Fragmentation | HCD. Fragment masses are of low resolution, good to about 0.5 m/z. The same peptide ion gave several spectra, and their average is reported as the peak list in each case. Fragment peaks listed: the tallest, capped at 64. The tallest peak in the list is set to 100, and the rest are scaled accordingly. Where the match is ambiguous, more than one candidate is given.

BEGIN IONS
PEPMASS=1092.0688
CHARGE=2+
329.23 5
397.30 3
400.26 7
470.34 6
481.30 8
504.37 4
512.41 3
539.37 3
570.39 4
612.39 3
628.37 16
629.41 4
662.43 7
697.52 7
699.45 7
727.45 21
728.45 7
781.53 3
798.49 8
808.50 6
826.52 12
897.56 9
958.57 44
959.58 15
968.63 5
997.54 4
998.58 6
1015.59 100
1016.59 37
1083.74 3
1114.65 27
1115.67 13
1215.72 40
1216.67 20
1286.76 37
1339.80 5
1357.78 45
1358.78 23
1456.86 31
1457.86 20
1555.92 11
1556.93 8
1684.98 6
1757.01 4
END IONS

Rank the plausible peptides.
EAGVAAEVVAATVGPAQSADTLR
Confidence: 0.99

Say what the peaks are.
504.37 [y4], 662.43 [y6], 958.57 [y9], 1015.59 [y10], 1114.65 [y11], 1215.72 [y12], 1286.76 [y13], 1357.78 [y14], 1456.86 [y15], 1555.92 [y16], 1684.98 [y17], 628.37 [b7], 727.45 [b8], 826.52 [b9], 897.56 [b10], 968.63 [b11], 997.54 [y10-H2O], 998.58 [y10-NH3], 1339.80 [y14-H2O], 481.30 [b6-H2O], 808.50 [b9-H2O], 329.23 [a4], 400.26 [a5], 699.45 [a8], 798.49 [a9], 629.41 [b7 iso1], 728.45 [b8 iso1], 959.58 [y9 iso1], 1016.59 [y10 iso1], 1115.67 [y11 iso1], 1216.67 [y12 iso1], 1358.78 [y14 iso1], 1457.86 [y15 iso1], 1556.93 [y16 iso1]

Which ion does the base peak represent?
Assignment for m/z 1015.59: y10, i.e. the last 10 residues (GPAQSADTLR), charge 1+.